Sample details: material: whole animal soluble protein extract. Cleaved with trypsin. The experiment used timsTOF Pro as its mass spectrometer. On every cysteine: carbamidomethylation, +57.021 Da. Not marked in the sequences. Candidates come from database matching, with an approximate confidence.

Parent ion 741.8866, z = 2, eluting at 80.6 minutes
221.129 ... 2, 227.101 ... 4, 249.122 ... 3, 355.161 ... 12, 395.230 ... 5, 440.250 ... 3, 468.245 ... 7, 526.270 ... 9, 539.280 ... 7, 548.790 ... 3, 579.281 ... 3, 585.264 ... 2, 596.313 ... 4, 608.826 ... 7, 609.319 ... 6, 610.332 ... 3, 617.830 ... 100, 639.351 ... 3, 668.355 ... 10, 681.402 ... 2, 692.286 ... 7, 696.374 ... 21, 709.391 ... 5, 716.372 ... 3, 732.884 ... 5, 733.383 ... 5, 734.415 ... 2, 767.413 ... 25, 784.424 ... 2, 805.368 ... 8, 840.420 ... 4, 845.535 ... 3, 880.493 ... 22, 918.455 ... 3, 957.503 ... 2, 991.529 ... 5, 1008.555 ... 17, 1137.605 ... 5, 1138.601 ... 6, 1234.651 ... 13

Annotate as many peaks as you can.
395.230 y3 +FTK | 526.270 y4 +M | 639.351 y5 +I | 696.374 y6 +G | 767.413 y7 +A | 880.493 y8 +I | 1008.555 y9 +Q | 1137.605 y10 +E | 1234.651 y11 +P | 617.830 y11^2 | 668.355 y12^2 +T | 249.122 b2 +FT | 716.372 b6 | 957.503 b9 +AGI | 991.529 y9-17 | 608.826 y11-18^2 | 609.319 y11-17^2 | 585.264 b5-18 | 221.129 a2 | 732.884 prec-18^2 | 733.383 prec-17^2 | 227.101 int(PE) | 355.161 int(PEQ) | 468.245 int(PEQI) | 539.280 int(PEQIA) | 1138.601 y10 isotope

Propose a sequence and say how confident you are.
FTPEQIAGIMFTK
Reliability: 99%